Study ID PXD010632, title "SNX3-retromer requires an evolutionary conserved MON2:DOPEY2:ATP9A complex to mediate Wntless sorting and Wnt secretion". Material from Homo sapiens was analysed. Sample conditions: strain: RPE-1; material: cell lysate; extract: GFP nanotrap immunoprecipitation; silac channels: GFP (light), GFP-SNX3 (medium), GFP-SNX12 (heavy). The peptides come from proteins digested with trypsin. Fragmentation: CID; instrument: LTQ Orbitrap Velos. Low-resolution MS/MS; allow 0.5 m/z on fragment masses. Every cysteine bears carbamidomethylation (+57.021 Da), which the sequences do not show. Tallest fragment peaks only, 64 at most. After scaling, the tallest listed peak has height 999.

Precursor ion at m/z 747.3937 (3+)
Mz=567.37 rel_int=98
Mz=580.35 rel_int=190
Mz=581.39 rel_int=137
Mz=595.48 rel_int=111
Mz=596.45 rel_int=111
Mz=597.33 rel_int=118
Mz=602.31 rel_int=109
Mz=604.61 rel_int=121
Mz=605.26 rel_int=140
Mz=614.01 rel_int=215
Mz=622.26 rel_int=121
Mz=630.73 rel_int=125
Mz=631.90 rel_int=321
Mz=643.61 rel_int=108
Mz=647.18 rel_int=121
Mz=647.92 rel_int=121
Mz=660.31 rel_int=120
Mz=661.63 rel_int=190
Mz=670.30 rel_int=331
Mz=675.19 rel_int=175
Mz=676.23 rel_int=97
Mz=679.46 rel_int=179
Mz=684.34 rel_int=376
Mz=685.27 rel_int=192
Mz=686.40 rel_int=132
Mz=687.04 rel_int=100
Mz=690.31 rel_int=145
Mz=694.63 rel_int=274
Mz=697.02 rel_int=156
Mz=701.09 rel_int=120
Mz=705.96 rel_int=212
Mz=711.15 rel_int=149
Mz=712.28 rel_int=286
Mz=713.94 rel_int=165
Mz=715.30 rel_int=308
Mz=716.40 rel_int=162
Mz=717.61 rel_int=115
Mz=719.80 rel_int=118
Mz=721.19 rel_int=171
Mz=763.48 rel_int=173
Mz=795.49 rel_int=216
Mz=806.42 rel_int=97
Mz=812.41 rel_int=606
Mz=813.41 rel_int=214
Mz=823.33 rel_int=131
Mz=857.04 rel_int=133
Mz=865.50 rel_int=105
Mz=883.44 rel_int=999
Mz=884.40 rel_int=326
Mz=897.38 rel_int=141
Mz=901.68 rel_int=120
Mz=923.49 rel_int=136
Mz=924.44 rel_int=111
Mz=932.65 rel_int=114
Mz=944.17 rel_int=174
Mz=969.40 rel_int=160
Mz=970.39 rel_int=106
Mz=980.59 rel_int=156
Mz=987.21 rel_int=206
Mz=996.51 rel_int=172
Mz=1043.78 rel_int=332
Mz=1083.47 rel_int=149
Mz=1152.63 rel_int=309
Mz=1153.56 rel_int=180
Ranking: {"LGELK(+8)EQYSTSLAQSEAELK(+8)": 0.99}
Elemental formula: C84[13C]12H158N20[15N]4O36; Precursor error: +1.7 ppm; Backbone bonds with an ion: 10 of 19; Protein's organism: Homo sapiens; Residues the ladder does not order: L1-Q7, S9-T10, E16-E18
Peaks accounted for:
  597.33 y5
  670.30 b12-H2O++
  679.46 b12++
  684.34 y6
  685.27 y6 M+1
  715.30 b13++
  806.42 b7
  812.41 y7
  813.41 y7 M+1
  883.44 y8
  884.40 y8 M+1
  969.40 b8
  970.39 b8 M+1
  987.21 b18++
  996.51 y9
  1043.78 b19++
  1083.47 y10